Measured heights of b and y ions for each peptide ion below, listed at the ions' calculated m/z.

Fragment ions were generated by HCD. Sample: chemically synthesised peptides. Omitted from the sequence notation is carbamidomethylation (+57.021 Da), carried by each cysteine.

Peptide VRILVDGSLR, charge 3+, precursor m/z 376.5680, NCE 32
175.12 [84] <y1>
185.13 [1] <b3++>
188.12 [2] <y3++>
216.63 [1] <y4++>
241.68 [1] <b4++>
256.18 [33] <b2>
288.20 [35] <y2>
369.26 [40] <b3>
375.24 [11] <y3>
432.26 [69] <y4>
482.34 [100] <b4>
514.81 [3] <y9++>
547.28 [75] <y5>
581.41 [9] <b5>
646.35 [7] <y6>
696.44 [3] <b6>
753.46 [1] <b7>

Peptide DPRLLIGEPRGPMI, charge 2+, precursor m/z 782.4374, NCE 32
132.10 [1] <y1>
213.09 [1] <b2>
263.14 [1] <y2>
360.20 [1] <y3>
417.22 [1] <y4>
602.84 [1] <b11++>
670.37 [5] <y6>
676.40 [1] <y12++>
724.92 [100] <y13++>
856.43 [1] <y8>
894.50 [1] <b8>
969.52 [1] <y9>
1082.60 [1] <y10>
1195.69 [1] <y11>

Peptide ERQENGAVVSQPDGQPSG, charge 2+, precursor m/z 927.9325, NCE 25
163.07 [1] <y2>
260.12 [99] <y3>
388.18 [2] <y4>
445.20 [2] <y5>
543.25 [2] <b4>
657.28 [100] <y7>
657.30 [100] <b5>
714.32 [2] <b6>
785.34 [22] <y8>
785.35 [22] <b7>
798.37 [20] <b15++>
846.90 [2] <b16++>
872.37 [24] <y9>
884.42 [34] <b8>
890.42 [2] <b17++>
971.44 [15] <y10>
983.49 [52] <b9>
1070.51 [19] <y11>
1070.52 [19] <b10>
1198.57 [77] <y13>
1198.58 [77] <b11>
1410.66 [4] <b13>
1467.68 [1] <b14>
1595.74 [30] <b15>

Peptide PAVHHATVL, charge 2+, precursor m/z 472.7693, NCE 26
132.10 [16] <y1>
169.10 [19] <b2>
231.17 [24] <y2>
268.17 [6] <b3>
271.65 [4] <b5++>
307.16 [16] <b6++>
332.22 [3] <y3>
357.69 [100] <b7++>
388.72 [1] <y7++>
403.26 [2] <y4>
405.22 [10] <b4>
407.22 [74] <b8++>
424.24 [3] <y8++>
540.31 [10] <y5>
542.28 [12] <b5>
613.32 [19] <b6>
677.37 [11] <y6>
714.37 [44] <b7>
776.44 [17] <y7>
813.44 [16] <b8>
847.48 [16] <y8>

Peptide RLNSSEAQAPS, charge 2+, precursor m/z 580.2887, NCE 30
203.10 [100] <y2>
274.14 [11] <y3>
344.17 [2] <b6++>
379.69 [8] <b7++>
384.24 [1] <b3>
402.20 [1] <y4>
443.72 [2] <b8++>
471.27 [1] <b4>
479.24 [5] <b9++>
558.30 [2] <b5>
687.34 [16] <b6>
758.38 [10] <b7>
886.44 [28] <b8>
957.47 [69] <b9>

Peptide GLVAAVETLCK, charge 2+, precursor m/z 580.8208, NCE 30
147.11 [55] <y1>
171.11 [70] <b2>
270.18 [50] <b3>
412.26 [23] <b5>
495.77 [17] <y9++>
521.28 [18] <y4>
650.32 [37] <y5>
749.39 [67] <y6>
820.42 [87] <y7>
891.46 [100] <y8>

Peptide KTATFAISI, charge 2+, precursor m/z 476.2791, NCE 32
132.10 [47] <y1>
219.13 [100] <y2>
230.15 [2] <b2>
301.19 [3] <b3>
310.67 [1] <b6++>
402.23 [4] <b4>
403.26 [1] <y4>
410.73 [2] <b8++>
549.30 [14] <b5>
620.34 [58] <b6>
733.42 [29] <b7>
820.46 [9] <b8>

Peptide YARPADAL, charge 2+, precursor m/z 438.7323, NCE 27
132.10 [44] <y1>
203.14 [14] <y2>
235.11 [4] <b2>
280.15 [1] <b5++>
318.17 [1] <y3>
337.67 [10] <b6++>
373.19 [11] <b7++>
391.21 [12] <b3>
486.26 [3] <y5>
488.26 [1] <b4>
559.30 [7] <b5>
642.36 [12] <y6>
674.33 [100] <b6>
713.39 [10] <y7>
745.36 [76] <b7>

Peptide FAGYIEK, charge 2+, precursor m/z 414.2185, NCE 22
147.11 [3] <y1>
219.11 [30] <b2>
276.13 [1] <b3>
276.16 [5] <y2>
340.68 [1] <y6++>
389.24 [5] <y3>
439.20 [1] <b4>
552.30 [4] <y4>
609.32 [100] <y5>
680.36 [61] <y6>

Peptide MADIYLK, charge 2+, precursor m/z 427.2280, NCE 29
147.11 [26] <y1>
203.08 [19] <b2>
260.20 [36] <y2>
318.11 [12] <b3>
423.26 [33] <y3>
431.20 [2] <b4>
536.34 [28] <y4>
594.26 [1] <b5>
651.37 [60] <y5>
722.41 [100] <y6>

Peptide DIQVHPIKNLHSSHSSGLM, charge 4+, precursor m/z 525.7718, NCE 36
150.06 [100] <y1>
229.12 [21] <b2>
263.14 [11] <y2>
297.16 [1] <b5++>
357.18 [15] <b3>
407.20 [1] <y4>
456.25 [4] <b4>
471.71 [1] <y9++>
490.60 [1] <b13+++>
494.23 [1] <y5>
503.26 [2] <y14+++>
523.29 [1] <b9++>
536.29 [2] <b14+++>
548.95 [4] <y15+++>
565.30 [4] <b15+++>
581.97 [2] <y16+++>
593.30 [4] <b5>
594.31 [3] <b16+++>
613.32 [7] <b17+++>
624.66 [2] <y17+++>
631.29 [1] <y6>
648.36 [1] <b11++>
649.32 [2] <y12++>
705.86 [1] <y13++>
718.32 [1] <y7>
735.40 [1] <b13++>
754.39 [13] <y14++>
803.93 [2] <b14++>
822.92 [3] <y15++>
847.44 [1] <b15++>
919.47 [3] <b17++>
942.41 [2] <y9>

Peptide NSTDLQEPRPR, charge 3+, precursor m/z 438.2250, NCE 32
175.12 [46] <y1>
202.08 [11] <b2>
263.17 [80] <y4++>
327.69 [9] <y5++>
391.72 [38] <y6++>
448.26 [94] <y7++>
505.77 [100] <y8++>
525.33 [14] <y4>
556.30 [60] <y9++>
599.81 [35] <y10++>

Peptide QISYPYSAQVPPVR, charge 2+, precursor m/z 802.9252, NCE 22
175.12 [6] <y1>
242.15 [22] <b2>
329.18 [10] <b3>
371.24 [3] <y3>
468.29 [72] <y4>
492.25 [13] <b4>
557.31 [36] <y10++>
567.36 [7] <y5>
638.84 [10] <y11++>
682.35 [3] <y12++>
695.42 [7] <y6>
752.36 [1] <b6>
766.46 [7] <y7>
839.39 [1] <b7>
853.49 [12] <y8>
910.43 [1] <b8>
1016.55 [5] <y9>
1038.49 [3] <b9>
1113.61 [100] <y10>
1137.56 [18] <b10>
1276.67 [12] <y11>
1363.70 [44] <y12>
1430.73 [3] <b13>

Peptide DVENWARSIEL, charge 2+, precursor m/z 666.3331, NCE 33
132.10 [52] <y1>
215.10 [97] <b2>
261.14 [14] <y2>
344.15 [28] <b3>
436.21 [9] <b7++>
458.19 [15] <b4>
479.72 [4] <b8++>
617.36 [35] <y5>
644.27 [11] <b5>
688.40 [100] <y6>
871.41 [22] <b7>
874.48 [62] <y7>
958.44 [56] <b8>
988.52 [79] <y8>
1071.52 [40] <b9>
1117.56 [74] <y9>
1200.56 [24] <b10>